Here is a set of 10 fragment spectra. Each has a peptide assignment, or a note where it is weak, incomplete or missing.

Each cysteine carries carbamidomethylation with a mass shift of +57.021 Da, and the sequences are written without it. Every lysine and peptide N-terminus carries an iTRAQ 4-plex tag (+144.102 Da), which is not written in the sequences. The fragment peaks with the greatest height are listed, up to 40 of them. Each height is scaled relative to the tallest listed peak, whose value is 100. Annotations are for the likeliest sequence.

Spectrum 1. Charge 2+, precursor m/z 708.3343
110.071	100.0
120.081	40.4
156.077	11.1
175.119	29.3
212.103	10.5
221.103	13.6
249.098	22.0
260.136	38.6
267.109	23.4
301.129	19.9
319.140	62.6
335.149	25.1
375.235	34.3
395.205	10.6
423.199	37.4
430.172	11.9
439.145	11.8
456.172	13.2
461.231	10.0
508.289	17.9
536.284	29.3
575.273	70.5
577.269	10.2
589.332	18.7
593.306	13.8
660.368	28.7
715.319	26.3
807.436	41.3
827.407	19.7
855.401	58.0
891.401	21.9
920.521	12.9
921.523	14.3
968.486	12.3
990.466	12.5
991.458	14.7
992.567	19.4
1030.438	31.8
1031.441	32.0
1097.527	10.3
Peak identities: 110.071 is immonium H; 120.081 is immonium F; 249.098 is internal-EH-H2O; 260.136 is b1+; 267.109 is internal-EH; 301.129 is y2-H2O+; 319.140 is y2+; 395.205 is a2+; 423.199 is b2+; 430.172 is y3-H2O+; 508.289 is a3+; 536.284 is b3+; 593.306 is b4+; 827.407 is a6+; 855.401 is b6+; 968.486 is b7+; 1097.527 is b8+
What it could be: {"DYLGDFIEHY": 0.99}
Protein match: Transcriptional activator protein Pur-alpha (Pura, P42669)

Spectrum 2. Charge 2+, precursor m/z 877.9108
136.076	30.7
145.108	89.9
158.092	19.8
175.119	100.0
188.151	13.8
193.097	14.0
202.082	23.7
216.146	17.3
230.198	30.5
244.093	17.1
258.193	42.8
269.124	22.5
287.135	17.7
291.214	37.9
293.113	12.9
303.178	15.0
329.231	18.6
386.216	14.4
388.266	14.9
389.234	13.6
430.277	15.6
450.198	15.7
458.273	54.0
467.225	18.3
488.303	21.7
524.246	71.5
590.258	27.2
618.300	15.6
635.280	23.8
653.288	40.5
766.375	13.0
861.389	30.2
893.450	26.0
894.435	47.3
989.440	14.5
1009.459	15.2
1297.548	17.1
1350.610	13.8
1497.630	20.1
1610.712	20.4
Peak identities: 136.076 is immonium Y; 145.108 is tag ion; 158.092 is y1-NH3+; 175.119 is y1+; 230.198 is a1+; 244.093 is internal-QD; 258.193 is b1+; 287.135 is y2-NH3+; 293.113 is internal-YE; 329.231 is b2+; 430.277 is a3+; 450.198 is y3-NH3+; 458.273 is b3+; 467.225 is y3+; 524.246 is y4+; 618.300 is b4+; 635.280 is y5-H2O+; 653.288 is y5+; 766.375 is y6+; 861.389 is b6+; 894.435 is y7+; 989.440 is b7+; 1009.459 is y8+; 1297.548 is y10+; 1497.630 is y12+
What it could be: {"LAECQDQLQ(deam)GYER": 0.98}
Protein match: Outer dense fiber protein 2 (Odf2, A3KGV1)

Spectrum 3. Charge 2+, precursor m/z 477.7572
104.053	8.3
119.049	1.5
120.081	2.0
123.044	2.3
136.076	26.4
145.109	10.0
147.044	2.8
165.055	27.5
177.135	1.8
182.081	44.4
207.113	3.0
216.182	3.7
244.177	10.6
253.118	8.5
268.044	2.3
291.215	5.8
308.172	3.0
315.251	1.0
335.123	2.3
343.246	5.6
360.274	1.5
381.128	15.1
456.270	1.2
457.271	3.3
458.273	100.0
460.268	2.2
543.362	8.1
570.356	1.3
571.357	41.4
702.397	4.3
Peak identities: 104.053 is immonium M; 136.076 is immonium Y; 145.109 is tag ion; 182.081 is y1+; 216.182 is a1+; 244.177 is b1+; 253.118 is y2+; 315.251 is a2+; 343.246 is b2+; 458.273 is b3+; 543.362 is a4+; 571.357 is b4+; 702.397 is b5+
What it could be: {"VVDLMAY": 0.99}

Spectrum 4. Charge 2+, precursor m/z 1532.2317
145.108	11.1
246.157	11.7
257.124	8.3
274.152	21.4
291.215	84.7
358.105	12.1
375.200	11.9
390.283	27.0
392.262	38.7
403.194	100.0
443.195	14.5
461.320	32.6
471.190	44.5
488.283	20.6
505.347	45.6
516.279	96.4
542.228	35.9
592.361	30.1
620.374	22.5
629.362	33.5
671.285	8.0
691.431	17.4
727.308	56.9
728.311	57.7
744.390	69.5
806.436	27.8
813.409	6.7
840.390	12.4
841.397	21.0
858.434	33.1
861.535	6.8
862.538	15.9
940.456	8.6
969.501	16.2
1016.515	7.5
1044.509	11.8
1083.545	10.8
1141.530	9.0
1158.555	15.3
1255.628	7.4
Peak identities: 145.108 is tag ion; 246.157 is a1+; 274.152 is b1+; 291.215 is y1+; 375.200 is a2+; 392.262 is y2+; 403.194 is b2+; 488.283 is a3+; 505.347 is y3+; 516.279 is b3+; 620.374 is y4+; 629.362 is b4+; 744.390 is b5+; 806.436 is y6+; 858.434 is b6+; 969.501 is y7+; 1016.515 is a7+; 1044.509 is b7+; 1083.545 is y8+; 1141.530 is b8-NH3+; 1158.555 is b8+; 1255.628 is y10+
What it could be: {"EEILDNWNMFVGSQATNYGEDLTK with an M+1 precursor": 0.85, "EEILDNWNMFVGSQ(deam)ATNYGEDLTK": 0.15}
Either deamidation, or the instrument picked a heavier isotope.
Protein match: Reticulocalbin-1 (Rcn1, Q05186)

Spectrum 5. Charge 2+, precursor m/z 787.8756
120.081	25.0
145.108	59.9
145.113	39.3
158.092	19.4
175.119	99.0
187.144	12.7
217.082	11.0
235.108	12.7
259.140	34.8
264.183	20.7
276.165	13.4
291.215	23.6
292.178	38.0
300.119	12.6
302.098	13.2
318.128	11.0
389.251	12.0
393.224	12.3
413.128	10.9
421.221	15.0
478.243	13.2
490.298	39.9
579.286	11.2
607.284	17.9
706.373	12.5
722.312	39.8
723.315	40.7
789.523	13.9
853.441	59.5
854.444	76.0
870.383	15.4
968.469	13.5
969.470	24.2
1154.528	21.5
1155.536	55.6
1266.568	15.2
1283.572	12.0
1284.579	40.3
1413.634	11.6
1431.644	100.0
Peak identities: 120.081 is immonium F; 145.108 is tag ion; 158.092 is y1-NH3+; 175.119 is y1+; 217.082 is internal-SE; 235.108 is internal-FS; 259.140 is y2-NH3+; 264.183 is a1+; 276.165 is y2+; 292.178 is b1+; 300.119 is internal-SET-H2O; 302.098 is internal-GED; 318.128 is internal-SET; 389.251 is y3+; 393.224 is a2+; 421.221 is b2+; 478.243 is b3+; 490.298 is y4+; 579.286 is a4+; 607.284 is b4+; 706.373 is y6+; 722.312 is b5+; 853.441 is y7+; 968.469 is y8+; 1154.528 is y10+; 1283.572 is y11+
What it could be: {"FEGEDFSETLTR": 0.99}
Protein match: Endoplasmic reticulum chaperone BiP (Hspa5, P20029)

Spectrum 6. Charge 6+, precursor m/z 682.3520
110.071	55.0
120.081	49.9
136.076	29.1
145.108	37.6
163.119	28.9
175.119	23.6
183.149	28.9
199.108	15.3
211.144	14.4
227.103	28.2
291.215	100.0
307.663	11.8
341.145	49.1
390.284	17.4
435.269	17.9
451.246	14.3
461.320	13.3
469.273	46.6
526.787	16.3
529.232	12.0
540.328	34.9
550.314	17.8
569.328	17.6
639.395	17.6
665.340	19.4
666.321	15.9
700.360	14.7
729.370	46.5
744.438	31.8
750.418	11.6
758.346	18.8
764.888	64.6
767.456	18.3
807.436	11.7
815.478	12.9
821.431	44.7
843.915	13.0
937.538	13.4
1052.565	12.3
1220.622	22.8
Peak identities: 110.071 is immonium H; 120.081 is immonium F; 145.108 is tag ion; 183.149 is internal-IP-CO; 199.108 is internal-PE-CO; 211.144 is internal-IP; 227.103 is internal-PE; 291.215 is y1+; 341.145 is internal-PEN; 451.246 is y2+; 469.273 is y5++; 526.787 is y6++; 529.232 is b3+; 550.314 is y3+; 665.340 is y4+; 700.360 is y9++; 729.370 is b10++; 764.888 is b11++; 821.431 is b12++; 843.915 is y12++; 937.538 is y5+; 1052.565 is y6+
What it could be: {"SHCIAEVEKDAIPENLPPLTADFAEDKDVCK with an M+1 precursor": 0.80, "SHCIAEVEKDAIPEN(deam)LPPLTADFAEDKDVCK": 0.10}
Either deamidation, or the instrument picked a heavier isotope.
Protein match: Albumin (ALB, P02769)

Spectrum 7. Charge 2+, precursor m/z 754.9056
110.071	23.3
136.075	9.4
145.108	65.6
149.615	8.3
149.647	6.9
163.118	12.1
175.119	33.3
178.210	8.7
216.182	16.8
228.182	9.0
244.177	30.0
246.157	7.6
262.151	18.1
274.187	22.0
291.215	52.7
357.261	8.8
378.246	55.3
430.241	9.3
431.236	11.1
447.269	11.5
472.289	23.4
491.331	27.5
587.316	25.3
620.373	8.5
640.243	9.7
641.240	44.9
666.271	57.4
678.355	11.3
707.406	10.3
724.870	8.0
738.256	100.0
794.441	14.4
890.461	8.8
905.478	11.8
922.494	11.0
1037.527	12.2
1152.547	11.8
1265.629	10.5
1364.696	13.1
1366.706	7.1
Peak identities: 145.108 is tag ion; 216.182 is a1+; 244.177 is b1+; 274.187 is y1-NH3+; 291.215 is y1+; 357.261 is b2+; 378.246 is y2+; 472.289 is b3+; 491.331 is y3+; 587.316 is b4+; 620.373 is y4+; 707.406 is y5+; 794.441 is y6+; 905.478 is y7-NH3+; 922.494 is y7+; 1037.527 is y8+; 1152.547 is y9+; 1265.629 is y10+
What it could be: {"VLN(deam)DQSSELSK": 0.99}
Protein match: Protein SPATA31F3 (Spata31f3, Q80YD3)

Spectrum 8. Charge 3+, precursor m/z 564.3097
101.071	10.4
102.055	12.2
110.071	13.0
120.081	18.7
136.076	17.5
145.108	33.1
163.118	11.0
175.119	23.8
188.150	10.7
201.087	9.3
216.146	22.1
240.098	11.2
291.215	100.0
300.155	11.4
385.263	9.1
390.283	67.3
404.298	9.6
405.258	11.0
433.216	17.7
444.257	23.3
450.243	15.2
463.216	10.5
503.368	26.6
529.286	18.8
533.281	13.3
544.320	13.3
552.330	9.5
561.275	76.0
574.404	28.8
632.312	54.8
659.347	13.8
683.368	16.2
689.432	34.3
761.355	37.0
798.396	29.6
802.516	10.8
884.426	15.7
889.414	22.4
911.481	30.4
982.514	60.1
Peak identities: 101.071 is immonium Q; 102.055 is immonium E; 145.108 is tag ion; 201.087 is internal-AE; 291.215 is y1+; 300.155 is internal-LDA; 390.283 is y2+; 433.216 is b4+; 503.368 is y3+; 533.281 is a5+; 561.275 is b5+; 574.404 is y4+; 632.312 is b6+; 689.432 is y5+; 761.355 is b7+; 802.516 is y6+; 889.414 is b8+
What it could be: {"SSGGQAEQLDALVK": 0.99}
Protein match: Glutaredoxin-related protein 5, mitochondrial (Glrx5, Q80Y14)

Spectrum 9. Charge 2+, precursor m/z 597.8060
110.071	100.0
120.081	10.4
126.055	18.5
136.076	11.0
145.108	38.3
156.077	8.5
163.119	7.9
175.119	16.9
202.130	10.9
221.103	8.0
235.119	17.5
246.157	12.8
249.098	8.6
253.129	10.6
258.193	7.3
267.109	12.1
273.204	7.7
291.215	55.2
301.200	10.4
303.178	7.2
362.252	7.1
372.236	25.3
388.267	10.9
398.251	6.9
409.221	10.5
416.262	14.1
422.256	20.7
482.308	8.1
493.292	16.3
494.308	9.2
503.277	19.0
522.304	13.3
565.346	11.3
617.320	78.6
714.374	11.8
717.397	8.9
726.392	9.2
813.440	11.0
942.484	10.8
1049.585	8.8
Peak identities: 110.071 is immonium H; 145.108 is tag ion; 202.130 is b1+; 235.119 is y2-H2O+; 249.098 is internal-EH-H2O; 253.129 is y2+; 267.109 is internal-EH; 273.204 is a2+; 301.200 is b2+; 372.236 is b3+; 503.277 is b4+; 617.320 is b5+; 714.374 is b6+; 813.440 is b7+; 942.484 is b8+
What it could be: {"GVAMNPVEHP": 0.99}
Protein match: Large ribosomal subunit protein uL2 (Rpl8, P62918)

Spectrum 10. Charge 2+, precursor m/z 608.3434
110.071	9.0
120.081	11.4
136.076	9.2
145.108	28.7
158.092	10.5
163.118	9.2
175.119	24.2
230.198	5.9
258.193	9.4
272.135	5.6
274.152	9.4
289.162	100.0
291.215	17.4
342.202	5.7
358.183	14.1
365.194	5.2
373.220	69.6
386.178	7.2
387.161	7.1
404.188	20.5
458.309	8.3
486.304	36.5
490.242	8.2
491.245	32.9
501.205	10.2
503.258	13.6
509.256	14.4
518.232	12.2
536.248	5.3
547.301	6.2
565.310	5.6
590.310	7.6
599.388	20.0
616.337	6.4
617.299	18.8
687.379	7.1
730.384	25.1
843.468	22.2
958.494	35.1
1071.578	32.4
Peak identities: 145.108 is tag ion; 158.092 is y1-NH3+; 175.119 is y1+; 230.198 is a1+; 258.193 is b1+; 272.135 is y3-NH3+; 289.162 is y3+; 342.202 is internal-DIL; 373.220 is b2+; 386.178 is y4-H2O+; 387.161 is y4-NH3+; 404.188 is y4+; 458.309 is a3+; 486.304 is b3+; 501.205 is y5-NH3+; 518.232 is y5+; 599.388 is b4+; 617.299 is y6+; 730.384 is y7+; 843.468 is y8+; 958.494 is y9+
What it could be: {"IDILVNN(deam)GGR": 0.99}
Protein match: Dehydrogenase/reductase SDR family member 7 (Dhrs7, Q9CXR1)

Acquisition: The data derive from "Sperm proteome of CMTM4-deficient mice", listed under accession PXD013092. The sample analysed here came from Mus musculus. Sample conditions: material: sperm; itraq mix: Cmtm4 knockout and wild type. Enzymatic digestion was performed using trypsin. Data were collected on Q Exactive.